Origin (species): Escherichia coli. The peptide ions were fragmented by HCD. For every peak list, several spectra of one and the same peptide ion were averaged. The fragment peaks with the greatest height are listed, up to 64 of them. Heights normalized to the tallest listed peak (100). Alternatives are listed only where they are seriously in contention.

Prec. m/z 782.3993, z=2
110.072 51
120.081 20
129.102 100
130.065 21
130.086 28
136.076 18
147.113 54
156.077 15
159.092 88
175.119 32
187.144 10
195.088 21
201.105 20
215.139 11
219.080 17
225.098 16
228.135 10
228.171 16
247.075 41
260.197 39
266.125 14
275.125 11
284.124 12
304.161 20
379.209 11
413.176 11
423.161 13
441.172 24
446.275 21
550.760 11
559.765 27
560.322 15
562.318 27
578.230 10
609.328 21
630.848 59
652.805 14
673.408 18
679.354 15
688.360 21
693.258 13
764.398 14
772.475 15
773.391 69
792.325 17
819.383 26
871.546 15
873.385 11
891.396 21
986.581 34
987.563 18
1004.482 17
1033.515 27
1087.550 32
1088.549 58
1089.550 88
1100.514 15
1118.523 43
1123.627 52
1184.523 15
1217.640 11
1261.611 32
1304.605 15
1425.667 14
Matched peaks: 147.11: y1 +K, 260.20: y2 +L, 446.28: y3 +W, 560.32: y4 +N, 673.41: y5 +L, 772.48: y6 +V, 871.55: y7 +V, 1123.63: y9 +HD, 562.32: y9(2+), 630.85: y10(2+) +H, 688.36: y11(2+) +N(+0.98), 441.17: b4, 578.23: b5 +H, 693.26: b6 +D, 792.33: b7 +V, 891.40: b8 +V, 1004.48: b9 +L, 1118.52: b10 +N, 559.77: b10(2+), 1304.61: b11 +W, 652.81: b11(2+), 129.10: y1-H2O, 130.09: y1-NH3, 679.35: y11-H2O(2+), 423.16: b4-H2O, 873.39: b8-H2O, 1100.51: b10-H2O, 550.76: b10-H2O(2+), 413.18: a4, 773.39: precursor-H2O(2+), 228.14: internal-LN, 275.13: internal-HH, 110.07: imm. H, 159.09: imm. W
Top hit: TSN(+0.98)HHDVVLNWLK [99%]
Calculated monoisotopic mass: 1562.7841 Da; Intensity explained: 58%; Bonds covered: 11 of 12; Source protein: Peroxiredoxin Bcp (bcp, P0AE52); Taxon: Escherichia coli; Order not fixed by the main ion series: T1-S2